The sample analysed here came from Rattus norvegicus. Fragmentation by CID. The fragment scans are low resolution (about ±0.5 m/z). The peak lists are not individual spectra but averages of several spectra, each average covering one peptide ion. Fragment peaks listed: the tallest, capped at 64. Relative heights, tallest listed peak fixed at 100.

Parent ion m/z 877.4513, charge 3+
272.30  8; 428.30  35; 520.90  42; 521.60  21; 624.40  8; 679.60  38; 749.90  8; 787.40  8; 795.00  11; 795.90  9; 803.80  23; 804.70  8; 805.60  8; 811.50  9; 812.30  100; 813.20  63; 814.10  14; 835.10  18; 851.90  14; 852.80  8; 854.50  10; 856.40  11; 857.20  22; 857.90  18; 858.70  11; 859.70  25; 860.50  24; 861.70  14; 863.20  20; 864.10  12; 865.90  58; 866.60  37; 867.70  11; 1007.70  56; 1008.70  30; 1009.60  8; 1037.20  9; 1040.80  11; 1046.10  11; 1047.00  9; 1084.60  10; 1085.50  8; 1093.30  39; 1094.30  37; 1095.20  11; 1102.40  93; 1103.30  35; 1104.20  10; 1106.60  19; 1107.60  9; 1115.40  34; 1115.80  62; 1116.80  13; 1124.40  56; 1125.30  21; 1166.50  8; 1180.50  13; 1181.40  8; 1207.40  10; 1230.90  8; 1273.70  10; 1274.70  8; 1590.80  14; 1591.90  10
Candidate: KAAIPAALRDHESTEGPGTGQDRPR
Conf.: 0.90
Alternative assignments: none in contention
Theoretical neutral mass: 2629.3321 Da; Backbone bonds with an ion: 6 of 24; Protein: Sterol 26-hydroxylase, mitochondrial (Cyp27a1, P17178); Location: 31-55; Taxon: Rattus norvegicus; Order not fixed by the main ion series: A2-I4, P5-D10, H11-E12, S13-E15, G16-D22, R23-R25
Fragment annotation:
272.30	y2 or y4^2
428.30	y3
520.90	y10^2
679.60	y13^2
749.90	y21^3
811.50	y7-18 or y23^3
812.30	y15^2
835.10	y24^3
1007.70	b10
1008.70	b10+i
1093.30	b22-18^2
1102.40	b22^2
1124.40	y21^2
1180.50	y22^2 or b23^2
1273.70	b12
1274.70	b12+i
1590.80	b15
1591.90	b15+i